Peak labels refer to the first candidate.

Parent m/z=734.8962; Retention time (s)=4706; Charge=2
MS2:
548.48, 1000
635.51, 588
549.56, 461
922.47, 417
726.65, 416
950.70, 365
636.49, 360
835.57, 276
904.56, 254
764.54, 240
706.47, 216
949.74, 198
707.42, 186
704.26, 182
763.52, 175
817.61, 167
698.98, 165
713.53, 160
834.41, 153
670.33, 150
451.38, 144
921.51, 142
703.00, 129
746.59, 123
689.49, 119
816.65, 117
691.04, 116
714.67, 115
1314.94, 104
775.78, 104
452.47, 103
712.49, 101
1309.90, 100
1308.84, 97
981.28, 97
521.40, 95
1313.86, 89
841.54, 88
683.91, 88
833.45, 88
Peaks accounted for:
- y1, 451.38
- y2, 548.48
- y3, 635.51
- y4, 763.52
- y5, 949.74
- b6, 706.47
- b7, 834.41
- b8, 921.51
- y4-17, 746.59
- b8-17, 904.56
- y2 isotope, 549.56
Hits:
1) DGSLFWQSPK[TMTpro] | 99%
Theoretical neutral mass: 1467.7683 Da; Explained intensity: 42%; Backbone bonds with an ion: 5 of 9; Protein: Ubiquitin-like modifier-activating enzyme 6 (UBA6, A0AVT1); Location: 730-739; Organism: Homo sapiens; Neutral mass: 1467.778 Da

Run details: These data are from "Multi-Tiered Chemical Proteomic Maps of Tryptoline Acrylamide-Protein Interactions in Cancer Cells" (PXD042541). Taxon: Homo sapiens. Recorded for this sample: strain: Ramos; material: cells. Protease for the digest: trypsin. Fragmentation | CID. Fragments were measured at unit resolution, so match them within 0.5 m/z.